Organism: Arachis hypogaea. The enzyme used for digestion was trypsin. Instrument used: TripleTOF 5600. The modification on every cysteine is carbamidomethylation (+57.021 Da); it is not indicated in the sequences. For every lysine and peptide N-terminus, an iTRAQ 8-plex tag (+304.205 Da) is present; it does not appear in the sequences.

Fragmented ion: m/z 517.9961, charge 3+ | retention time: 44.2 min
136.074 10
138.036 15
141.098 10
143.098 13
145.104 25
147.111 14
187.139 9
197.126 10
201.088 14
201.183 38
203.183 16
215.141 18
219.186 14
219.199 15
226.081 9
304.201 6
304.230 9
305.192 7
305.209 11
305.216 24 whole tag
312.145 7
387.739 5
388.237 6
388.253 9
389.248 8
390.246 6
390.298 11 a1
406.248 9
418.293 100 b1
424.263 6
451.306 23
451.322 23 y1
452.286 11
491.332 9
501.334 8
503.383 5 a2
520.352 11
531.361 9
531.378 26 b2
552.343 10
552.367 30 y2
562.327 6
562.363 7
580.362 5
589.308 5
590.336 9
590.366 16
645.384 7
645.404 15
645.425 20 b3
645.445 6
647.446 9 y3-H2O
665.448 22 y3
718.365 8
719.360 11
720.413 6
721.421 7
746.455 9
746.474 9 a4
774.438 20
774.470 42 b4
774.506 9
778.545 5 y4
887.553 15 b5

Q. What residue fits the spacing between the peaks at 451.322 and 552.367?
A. The observed gap, 101.045, agrees with the residue mass of threonine (T), 101.048.

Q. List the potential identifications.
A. LLNELLTK
Confidence: near certain, 99%